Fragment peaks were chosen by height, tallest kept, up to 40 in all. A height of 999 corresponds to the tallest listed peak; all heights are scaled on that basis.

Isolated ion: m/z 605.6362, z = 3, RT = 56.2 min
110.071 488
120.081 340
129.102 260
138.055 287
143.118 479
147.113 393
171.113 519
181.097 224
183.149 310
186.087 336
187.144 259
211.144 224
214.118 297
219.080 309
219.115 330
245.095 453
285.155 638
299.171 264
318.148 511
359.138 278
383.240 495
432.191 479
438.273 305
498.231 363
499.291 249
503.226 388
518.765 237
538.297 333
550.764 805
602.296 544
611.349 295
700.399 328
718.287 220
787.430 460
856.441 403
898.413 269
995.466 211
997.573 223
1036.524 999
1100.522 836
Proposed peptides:
- VAM(ox)VNAIPM(ox)NMLDHVK | 80%
- VAM(ox)VNAIPMNM(ox)LDHVK | 20%
Protein match: FACT complex subunit spt16 (dre4, Q8IRG6) | Location: 874-889 | Taxon: Drosophila melanogaster | Precursor neutral mass: 1813.887 Da
Marked peaks (first sequence): {"immonium H": 110.071, "y(1)-H2O": 129.102, "a(2)": 143.118, "y(1)": 147.113, "b(2)": 171.113, "VNA internal": 285.155, "NAI internal": 299.171, "b(3)": 318.148, "PM(ox)N internal": 359.138, "y(3)": 383.240, "AM(ox)VN internal": 432.191, "y(9)-CH4SO++": 518.765, "b(6)-CH4SO": 538.297, "y(9)++": 550.764, "b(6)": 602.296, "y(5)": 611.349, "PM(ox)NMLD internal": 718.287, "y(7)": 856.441, "y(9)-CH4SO": 1036.524, "y(9)": 1100.522}

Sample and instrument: The sample was sourced from Drosophila melanogaster. Enzymatic digestion was performed using trypsin. These are HCD spectra acquired on Q Exactive.